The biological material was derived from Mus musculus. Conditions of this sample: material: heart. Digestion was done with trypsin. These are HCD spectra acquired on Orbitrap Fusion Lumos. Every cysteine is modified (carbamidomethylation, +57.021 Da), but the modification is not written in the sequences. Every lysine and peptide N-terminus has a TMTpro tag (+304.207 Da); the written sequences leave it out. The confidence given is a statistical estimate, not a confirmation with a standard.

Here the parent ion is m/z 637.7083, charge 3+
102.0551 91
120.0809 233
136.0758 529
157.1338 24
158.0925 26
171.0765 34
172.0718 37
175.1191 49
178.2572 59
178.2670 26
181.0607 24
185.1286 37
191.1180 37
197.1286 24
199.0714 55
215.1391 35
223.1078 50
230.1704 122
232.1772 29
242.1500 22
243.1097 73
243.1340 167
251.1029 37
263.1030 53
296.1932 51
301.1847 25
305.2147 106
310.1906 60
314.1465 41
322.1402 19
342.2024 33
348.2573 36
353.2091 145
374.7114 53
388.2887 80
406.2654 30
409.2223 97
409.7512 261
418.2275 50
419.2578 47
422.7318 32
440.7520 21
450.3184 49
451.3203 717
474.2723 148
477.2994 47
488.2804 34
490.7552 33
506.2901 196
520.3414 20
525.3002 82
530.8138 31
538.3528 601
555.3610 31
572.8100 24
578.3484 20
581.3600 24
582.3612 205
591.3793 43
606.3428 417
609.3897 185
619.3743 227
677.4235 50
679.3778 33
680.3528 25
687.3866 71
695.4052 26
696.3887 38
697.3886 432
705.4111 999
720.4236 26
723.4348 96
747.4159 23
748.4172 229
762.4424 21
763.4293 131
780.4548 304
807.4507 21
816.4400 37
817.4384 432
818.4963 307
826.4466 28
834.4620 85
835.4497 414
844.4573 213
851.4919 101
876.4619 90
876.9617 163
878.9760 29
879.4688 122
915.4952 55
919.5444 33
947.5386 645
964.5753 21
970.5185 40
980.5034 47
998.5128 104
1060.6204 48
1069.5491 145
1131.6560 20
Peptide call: TAEVLELAGNASK
Est. probability: 0.99
Modifications: only the fixed ones
Theoretical neutral mass: 1910.0970 Da
Precursor mass error: +3.2 ppm
Bonds covered: 12 of 12
Observed mass: 1910.103 Da
Termini: one end was not made by the enzyme
Matched peaks: 102.0551 imm E, 157.1338 int LA-CO, 172.0718 int GN, 185.1286 int LA, 215.1391 int LE-CO, 242.1500 int LAG, 243.1097 int AGN, 243.1340 int LE, 296.1932 y3-H2O(2+), 305.2147 intact tag, 314.1465 int AGNA, 342.2024 int EVL, 406.2654 b1, 451.3203 y1, 477.2994 b2, 520.3414 y2-H2O, 538.3528 y2, 578.3484 a3, 591.3793 y3-H2O, 606.3428 b3, 609.3897 y3, 705.4111 b4, 723.4348 y4, 762.4424 y5-H2O, 763.4293 y5-NH3, 780.4548 y5, 818.4963 b5, 834.4620 y6-NH3, 851.4919 y6, 919.5444 a6, 947.5386 b6, 964.5753 y7, 1060.6204 b7, 1131.6560 b8